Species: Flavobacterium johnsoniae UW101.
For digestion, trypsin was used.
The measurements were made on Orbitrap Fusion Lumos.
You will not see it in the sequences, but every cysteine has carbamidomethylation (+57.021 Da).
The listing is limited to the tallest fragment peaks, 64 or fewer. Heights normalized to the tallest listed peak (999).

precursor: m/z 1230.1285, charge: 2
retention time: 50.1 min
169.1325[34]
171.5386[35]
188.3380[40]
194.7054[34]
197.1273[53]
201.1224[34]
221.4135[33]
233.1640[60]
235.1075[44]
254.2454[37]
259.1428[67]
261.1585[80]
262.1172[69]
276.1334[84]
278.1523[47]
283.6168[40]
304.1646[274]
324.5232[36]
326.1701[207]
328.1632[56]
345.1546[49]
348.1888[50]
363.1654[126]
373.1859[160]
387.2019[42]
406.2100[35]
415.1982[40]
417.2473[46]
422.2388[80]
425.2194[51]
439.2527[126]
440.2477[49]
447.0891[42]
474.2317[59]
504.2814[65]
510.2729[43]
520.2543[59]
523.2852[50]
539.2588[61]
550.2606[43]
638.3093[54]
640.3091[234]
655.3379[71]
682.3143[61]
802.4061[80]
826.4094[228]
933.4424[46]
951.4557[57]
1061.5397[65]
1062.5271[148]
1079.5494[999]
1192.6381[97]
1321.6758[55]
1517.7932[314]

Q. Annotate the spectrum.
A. y2 = 278.1523 | y3 = 425.2194 | y4 = 539.2588 | y5 = 640.3091 | y7 = 826.4094 | y10 = 1079.5494 | y11 = 1192.6381 | y12 = 1321.6758 | y14 = 1517.7932 | b3 = 304.1646 | b4 = 417.2473 | b5 = 504.2814 | y10-H2O = 1061.5397 | y10-NH3 = 1062.5271 | int. PV-CO = 169.1325 | int. PV = 197.1273 | int. LS = 201.1224 | int. FL-CO = 233.1640 | int. SF = 235.1075 | int. FL = 261.1585 | int. NF = 262.1172 | int. FQ = 276.1334 | int. PVE = 326.1701 | int. SFQ-H2O = 345.1546 | int. FLS = 348.1888 | int. SFQ = 363.1654 | int. PVEI = 439.2527 | int. PGVSV = 440.2477

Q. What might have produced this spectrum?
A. {"GVFLSFQYPVEIPGVSVTNFMK": "confident"}

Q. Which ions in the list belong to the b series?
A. b3, b4 and b5.

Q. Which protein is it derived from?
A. FeS assembly ATPase SufC (Fjoh_1182, A5FKQ6), residues 79 to 100.